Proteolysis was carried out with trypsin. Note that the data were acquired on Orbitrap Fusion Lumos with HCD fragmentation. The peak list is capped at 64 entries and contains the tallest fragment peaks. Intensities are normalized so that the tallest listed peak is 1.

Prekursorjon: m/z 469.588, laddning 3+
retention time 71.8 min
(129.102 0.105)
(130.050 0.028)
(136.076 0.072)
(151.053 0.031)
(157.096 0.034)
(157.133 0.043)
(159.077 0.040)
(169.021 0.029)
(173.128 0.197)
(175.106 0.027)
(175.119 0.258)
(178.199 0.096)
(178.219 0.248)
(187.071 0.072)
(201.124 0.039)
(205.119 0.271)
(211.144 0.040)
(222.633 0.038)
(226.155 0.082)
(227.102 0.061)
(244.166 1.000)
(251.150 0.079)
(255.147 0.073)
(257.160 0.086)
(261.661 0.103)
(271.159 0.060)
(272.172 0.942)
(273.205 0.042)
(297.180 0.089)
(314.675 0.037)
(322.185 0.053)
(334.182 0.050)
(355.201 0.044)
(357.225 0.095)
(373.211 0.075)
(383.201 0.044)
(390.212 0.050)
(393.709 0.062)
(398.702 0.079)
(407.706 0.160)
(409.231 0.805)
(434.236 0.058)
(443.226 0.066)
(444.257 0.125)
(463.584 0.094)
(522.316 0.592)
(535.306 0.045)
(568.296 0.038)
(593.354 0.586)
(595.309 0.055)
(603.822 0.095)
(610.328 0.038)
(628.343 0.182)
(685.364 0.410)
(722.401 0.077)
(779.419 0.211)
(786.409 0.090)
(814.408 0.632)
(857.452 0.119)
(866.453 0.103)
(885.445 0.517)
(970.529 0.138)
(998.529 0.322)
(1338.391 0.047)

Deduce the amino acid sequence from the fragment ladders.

The precursor sits at m/z 469.588 with charge 3+, so the neutral mass is 1405.742 Da.

Start at 19.018 (water plus a proton) and follow the y series from the C-terminus:
y1 175.119: +156.101 = R
y2 272.172: +97.053 = P
y3 409.231: +137.059 = H
y4 522.316: +113.085 = L/I
y5 593.354: +71.038 = A
y6 722.401: +129.047 = E
y7 779.419: +57.018 = G
y8 866.453: +87.034 = S
Going from the last y ion to the whole peptide (MH+): 540.30 = a gap that this step does not resolve

b ladder, starting at 1.007 for a proton, read from the N-terminus:
b2 201.124: +200.117 = perhaps L/I + S, or T + V (order unknown)
b3 357.225: +156.101 = R
b4 444.257: +87.032 = S
b6 628.343: +184.086 = perhaps P + S (order unknown)
b7 685.364: +57.021 = G
b8 814.408: +129.044 = E
b9 885.445: +71.037 = A
b10 998.529: +113.084 = L/I
Gap between the last b ion and the whole peptide (MH+, less water): 390.21 = a gap that this step does not resolve

b 444.257 plus y 866.453 differs from the neutral mass plus two protons by 97.05 = P

The steps fix <gap 200.117>RSPSGEALHPR, where a mass stands for residues that they leave open. L = Leu or Ile.

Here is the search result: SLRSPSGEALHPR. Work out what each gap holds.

200.117 Da is SL, whose residues add up to 200.116.
The whole peptide comes to 1405.743 Da, against 1405.742 measured.

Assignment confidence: 99%
Annotation: 159.08 = GE-CO internal, 173.13 = a2+, 175.12 = y1+, 187.07 = GE internal, 201.12 = b2+, 205.12 = y3++, 222.63 = b4++, 251.15 = LH internal, 255.15 = y2-NH3+, 261.66 = y4++, 271.16 = b5++, 272.17 = y2+, 297.18 = y5++, 314.68 = b6++, 322.19 = ALH internal, 334.18 = b7-H2O++, 357.23 = b3+, 390.21 = y7++, 398.70 = b8-H2O++, 407.71 = b8++, 409.23 = y3+, 443.23 = b9++, 444.26 = b4+, 463.58 = parent-H2O+++, 522.32 = y4+, 568.30 = b11++, 593.35 = y5+, 595.31 = y11-NH3++, 603.82 = y11++, 610.33 = b6-H2O+, 628.34 = b6+, 685.36 = b7+, 722.40 = y6+, 779.42 = y7+, 786.41 = a8+, 814.41 = b8+, 857.45 = a9+, 866.45 = y8+, 885.45 = b9+, 970.53 = a10+, 998.53 = b10+